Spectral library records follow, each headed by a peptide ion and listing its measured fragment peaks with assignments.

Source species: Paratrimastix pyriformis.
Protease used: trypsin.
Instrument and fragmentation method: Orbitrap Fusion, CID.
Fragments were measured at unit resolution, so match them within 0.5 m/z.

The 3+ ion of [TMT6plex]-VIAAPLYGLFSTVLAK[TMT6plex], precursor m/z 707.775
#1 332.09   172
#2 375.39   203
#3 376.36   2847 y1
#4 377.26   573 y1 M+1
#5 399.16   497
#6 429.26   174
#7 447.29   2512 y2
#8 448.24   619 y2 M+1
#9 479.52   111
#10 507.93   375 b8^2+
#11 542.35   184
#12 559.77   133
#13 560.42   3240 y3
#14 561.43   1092 y3 M+1
#15 564.65   630 b9^2+
#16 584.62   127
#17 585.74   129
#18 638.15   1244 b10^2+
#19 642.53   104
#20 659.55   493 y4
#21 660.54   148 y4 M+1
#22 667.34   215
#23 668.23   172
#24 673.22   141
#25 681.98   229
#26 690.14   250
#27 696.04   1324
#28 697.00   382
#29 713.92   369
#30 714.83   110
#31 722.72   193
#32 723.54   593
#33 732.23   154
#34 760.22   259
#35 772.82   10000 b13-H2O^2+
#36 774.38   144
#37 781.63   1547 b13^2+
#38 782.24   674
#39 782.84   171
#40 795.41   105
#41 829.42   160
#42 837.81   1175 b14^2+
#43 838.51   3262
#44 839.59   252
#45 873.98   5703 b15^2+
#46 875.47   300
#47 957.59   136
#48 1014.64   153
#49 1127.79   161
Conf.: near certain

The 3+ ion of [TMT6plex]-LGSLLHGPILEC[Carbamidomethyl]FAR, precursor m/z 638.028
#1 262.20   874
#2 375.19   1022 y3-H2O
#3 376.27   529
#4 411.67   720
#5 412.44   420
#6 425.98   6909 b6^2+
#7 440.33   418
#8 445.48   471
#9 454.48   7554 b7^2+
#10 487.32   758 b3
#11 488.22   534
#12 503.42   1771 y8^2+
#13 531.91   1840 y9^2+
#14 545.60   1533
#15 553.21   1288 y4
#16 554.35   559 y4 M+1
#17 559.44   2356 b9^2+
#18 572.51   656
#19 575.30   931
#20 592.02   484
#21 600.62   9990 y10^2+
#22 602.20   558
#23 616.12   1686 b10^2+
#24 617.31   658
#25 620.10   427
#26 621.13   1766
#27 626.96   3027
#28 628.08   504
#29 629.27   891
#30 630.20   465
#31 632.20   1952 precursor-H2O^3+
#32 661.76   1785
#33 680.64   1637 b11^2+
#34 682.19   1709 y5
#35 683.26   872 y5 M+1
#36 685.49   886 a5
#37 690.43   500
#38 700.59   884
#39 705.31   522
#40 713.53   10000 b5 or y12^2+
#41 714.66   4067
#42 752.91   1136
#43 756.30   558
#44 757.02   454 y13^2+
#45 760.48   630 b12^2+
#46 761.44   715
#47 789.39   659
#48 795.42   2069 y6
#49 796.42   1453
#50 817.81   537
#51 818.49   2316
#52 850.61   2137 b6
#53 851.63   530 b6 M+1
#54 861.91   1946
#55 869.84   634
#56 879.16   599
#57 907.48   742 b7
#58 908.55   968 y7
#59 1005.51   4575 y8
#60 1006.55   3242 y8 M+1
#61 1007.63   469
#62 1062.56   5566 y9
#63 1063.57   4199 y9 M+1
#64 1064.55   728
Conf.: near certain